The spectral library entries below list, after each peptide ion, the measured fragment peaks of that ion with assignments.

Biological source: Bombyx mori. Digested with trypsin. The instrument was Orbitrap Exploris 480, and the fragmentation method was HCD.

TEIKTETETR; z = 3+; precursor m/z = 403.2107
pico m/z 129.10, int. 100
pico m/z 130.09, int. 13
pico m/z 131.08, int. 12
pico m/z 136.08, int. 12
pico m/z 140.07, int. 11
pico m/z 141.07, int. 4
pico m/z 141.10, int. 13
pico m/z 145.10, int. 8
pico m/z 147.11, int. 20
pico m/z 155.08, int. 6
pico m/z 159.08, int. 11
pico m/z 168.07, int. 6
pico m/z 169.10, int. 11
pico m/z 173.09, int. 8
pico m/z 175.12, int. 31 "y1+"
pico m/z 185.09, int. 8
pico m/z 185.17, int. 19
pico m/z 201.12, int. 5
pico m/z 203.10, int. 33 "a2+"
pico m/z 213.09, int. 4 "b2-H2O+"
pico m/z 213.16, int. 5
pico m/z 215.14, int. 8
pico m/z 226.12, int. 5
pico m/z 231.10, int. 14 "b2+"
pico m/z 242.12, int. 7
pico m/z 242.19, int. 6
pico m/z 255.11, int. 5
pico m/z 257.10, int. 4
pico m/z 258.14, int. 6
pico m/z 261.16, int. 4
pico m/z 272.14, int. 7
pico m/z 276.17, int. 20 "y2+"
pico m/z 284.17, int. 9
pico m/z 288.20, int. 7
pico m/z 332.66, int. 7
pico m/z 345.22, int. 22
pico m/z 356.70, int. 14
pico m/z 362.20, int. 16
pico m/z 385.22, int. 19
pico m/z 394.19, int. 4
pico m/z 405.21, int. 7 "y3+"
pico m/z 424.22, int. 5 "y7-NH3++"
pico m/z 432.73, int. 13 "y7++"
pico m/z 456.22, int. 5
pico m/z 474.26, int. 10
pico m/z 475.29, int. 20
pico m/z 477.24, int. 5
pico m/z 489.28, int. 5
pico m/z 506.26, int. 13 "y4+"
pico m/z 544.78, int. 8 "y9-H2O++"
pico m/z 546.33, int. 17
pico m/z 563.32, int. 7
pico m/z 567.26, int. 5
pico m/z 591.26, int. 9
pico m/z 592.27, int. 17
pico m/z 619.28, int. 13
pico m/z 634.36, int. 10
pico m/z 635.30, int. 12 "y5+"
pico m/z 647.38, int. 19
pico m/z 690.33, int. 14
pico m/z 691.33, int. 17
pico m/z 718.34, int. 9 "y6-H2O+"
pico m/z 736.35, int. 50 "y6+"
pico m/z 864.44, int. 9 "y7+"
Estimated confidence: near certain

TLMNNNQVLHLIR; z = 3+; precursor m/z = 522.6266
pico m/z 159.09, int. 4
pico m/z 169.13, int. 6
pico m/z 170.06, int. 4
pico m/z 175.12, int. 18 "y1+"
pico m/z 183.11, int. 2
pico m/z 185.17, int. 3
pico m/z 186.12, int. 2
pico m/z 187.14, int. 100 "a2+"
pico m/z 197.13, int. 2 "b2-H2O+"
pico m/z 199.11, int. 5
pico m/z 200.14, int. 4 "int QV-CO"
pico m/z 201.07, int. 2
pico m/z 201.12, int. 2
pico m/z 212.07, int. 4
pico m/z 215.14, int. 22 "b2+"
pico m/z 217.14, int. 5
pico m/z 221.13, int. 25
pico m/z 227.10, int. 6
pico m/z 228.13, int. 6 "int QV"
pico m/z 229.07, int. 2
pico m/z 229.09, int. 5 "int NN"
pico m/z 246.09, int. 6 "int MN"
pico m/z 248.16, int. 2
pico m/z 249.12, int. 8
pico m/z 251.15, int. 3 "int LH"
pico m/z 269.68, int. 3 "y4++"
pico m/z 288.20, int. 8 "y2+"
pico m/z 326.11, int. 2
pico m/z 356.15, int. 3
pico m/z 357.15, int. 2 "int NNQ"
pico m/z 391.21, int. 3
pico m/z 393.66, int. 2
pico m/z 401.29, int. 13 "y3+"
pico m/z 429.73, int. 2
pico m/z 431.27, int. 3 "y7-NH3++"
pico m/z 496.80, int. 2 "y8++"
pico m/z 538.35, int. 26 "y4+"
pico m/z 545.31, int. 2 "y9-NH3++"
pico m/z 553.82, int. 3 "y9++"
pico m/z 586.32, int. 5
pico m/z 593.82, int. 4
pico m/z 602.34, int. 4 "y10-NH3++"
pico m/z 610.85, int. 5 "y10++"
pico m/z 616.33, int. 3
pico m/z 651.43, int. 28 "y5+"
pico m/z 660.37, int. 5
pico m/z 661.42, int. 4
pico m/z 667.86, int. 4 "y11-NH3++"
pico m/z 676.37, int. 5 "y11++"
pico m/z 703.42, int. 3
pico m/z 717.42, int. 4
pico m/z 728.38, int. 4
pico m/z 750.50, int. 19 "y6+"
pico m/z 760.49, int. 5
pico m/z 773.46, int. 5
pico m/z 816.50, int. 4
pico m/z 827.42, int. 3
pico m/z 858.45, int. 4
pico m/z 878.57, int. 9 "y7+"
pico m/z 945.52, int. 3
pico m/z 992.61, int. 6 "y8+"
pico m/z 1074.58, int. 3
pico m/z 1106.64, int. 6 "y9+"
pico m/z 1231.65, int. 3
Estimated confidence: near certain

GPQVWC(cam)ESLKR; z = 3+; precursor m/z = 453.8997
pico m/z 146.06, int. 23
pico m/z 147.11, int. 20
pico m/z 155.08, int. 38 "b2+"
pico m/z 158.06, int. 10
pico m/z 158.09, int. 12 "y1-NH3+"
pico m/z 159.09, int. 84 "Imm-W"
pico m/z 160.08, int. 7
pico m/z 170.06, int. 16
pico m/z 172.11, int. 16
pico m/z 175.12, int. 88 "y1+"
pico m/z 178.09, int. 52
pico m/z 182.13, int. 13
pico m/z 183.11, int. 28
pico m/z 187.09, int. 15
pico m/z 187.14, int. 29
pico m/z 200.14, int. 28 "y3-NH3++"
pico m/z 210.12, int. 8
pico m/z 215.14, int. 7
pico m/z 218.15, int. 11
pico m/z 223.16, int. 20
pico m/z 226.12, int. 14 "int PQ"
pico m/z 237.14, int. 21
pico m/z 244.17, int. 13
pico m/z 251.15, int. 16
pico m/z 258.16, int. 12 "int VW-CO"
pico m/z 265.12, int. 11
pico m/z 276.10, int. 8
pico m/z 283.14, int. 15 "b3+"
pico m/z 286.15, int. 7 "int VW"
pico m/z 288.20, int. 10
pico m/z 298.14, int. 10
pico m/z 303.21, int. 12 "y2+"
pico m/z 308.17, int. 12
pico m/z 313.17, int. 9
pico m/z 368.17, int. 10
pico m/z 396.71, int. 17 "y6++"
pico m/z 397.20, int. 7
pico m/z 416.30, int. 11 "y3+"
pico m/z 467.23, int. 9
pico m/z 481.23, int. 16 "y7-NH3++"
pico m/z 489.75, int. 25 "y7++"
pico m/z 503.33, int. 42 "y4+"
pico m/z 504.34, int. 7
pico m/z 539.28, int. 8 "y8++"
pico m/z 566.27, int. 21
pico m/z 594.31, int. 14 "y9-H2O++"
pico m/z 594.80, int. 23 "y9-NH3++"
pico m/z 616.27, int. 25
pico m/z 632.37, int. 49 "y5+"
pico m/z 642.39, int. 10
pico m/z 647.38, int. 7
pico m/z 658.39, int. 25
pico m/z 691.39, int. 9
pico m/z 693.31, int. 16
pico m/z 703.31, int. 30
pico m/z 734.40, int. 8
pico m/z 771.47, int. 26
pico m/z 774.40, int. 8 "y6-H2O+"
pico m/z 775.38, int. 10 "y6-NH3+"
pico m/z 792.41, int. 100 "y6+"
pico m/z 794.38, int. 16
pico m/z 804.40, int. 9
pico m/z 833.37, int. 45
pico m/z 978.49, int. 48 "y7+"
Estimated confidence: near certain

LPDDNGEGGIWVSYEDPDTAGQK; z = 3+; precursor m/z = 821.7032
pico m/z 175.12, int. 10
pico m/z 187.09, int. 14
pico m/z 199.07, int. 14
pico m/z 199.18, int. 15
pico m/z 213.09, int. 7 "int PD"
pico m/z 223.11, int. 33 "int SY-CO"
pico m/z 227.18, int. 12
pico m/z 233.17, int. 7
pico m/z 251.10, int. 11 "int SY"
pico m/z 258.16, int. 10
pico m/z 265.12, int. 7 "int YE-CO"
pico m/z 284.16, int. 6
pico m/z 293.12, int. 7 "int YE"
pico m/z 312.16, int. 15
pico m/z 314.13, int. 6 "int PDT"
pico m/z 322.19, int. 6
pico m/z 328.11, int. 6 "int PDD"
pico m/z 332.20, int. 18 "y3+"
pico m/z 338.15, int. 6
pico m/z 355.18, int. 10
pico m/z 358.68, int. 9 "y7++"
pico m/z 383.19, int. 9
pico m/z 403.23, int. 13 "y4+"
pico m/z 504.28, int. 21 "y5+"
pico m/z 570.26, int. 6 "int PDTAGQ"
pico m/z 577.76, int. 11
pico m/z 619.31, int. 6 "y6+"
pico m/z 628.22, int. 7
pico m/z 698.36, int. 6 "y7-H2O+"
pico m/z 699.34, int. 7 "y7-NH3+"
pico m/z 716.36, int. 100 "y7+"
pico m/z 718.35, int. 6
pico m/z 741.30, int. 6 "b7+"
pico m/z 777.39, int. 10
pico m/z 803.40, int. 7
pico m/z 804.40, int. 12
pico m/z 812.39, int. 8
pico m/z 813.39, int. 12
pico m/z 827.36, int. 8 "a9+"
pico m/z 831.39, int. 40 "y8+"
pico m/z 837.34, int. 7 "b9-H2O+"
pico m/z 838.32, int. 11 "b9-NH3+"
pico m/z 855.35, int. 27 "b9+"
pico m/z 889.44, int. 5
pico m/z 940.44, int. 17 "a10+"
pico m/z 942.49, int. 14
pico m/z 950.42, int. 10 "b10-H2O+"
pico m/z 951.41, int. 15 "b10-NH3+"
pico m/z 960.43, int. 40 "y9+"
pico m/z 968.43, int. 63 "b10+"
pico m/z 974.51, int. 11
pico m/z 1031.51, int. 7
pico m/z 1123.49, int. 25 "y10+"
pico m/z 1126.52, int. 7 "a11+"
pico m/z 1137.49, int. 7 "b11-NH3+"
pico m/z 1146.54, int. 9
pico m/z 1154.52, int. 21 "b11+"
pico m/z 1192.52, int. 6 "y11-H2O+"
pico m/z 1210.53, int. 48 "y11+"
pico m/z 1217.58, int. 10
pico m/z 1253.60, int. 6 "b12+"
pico m/z 1309.60, int. 10 "y12+"
pico m/z 1322.61, int. 9 "b13-H2O+"
pico m/z 1417.67, int. 8
Estimated confidence: near certain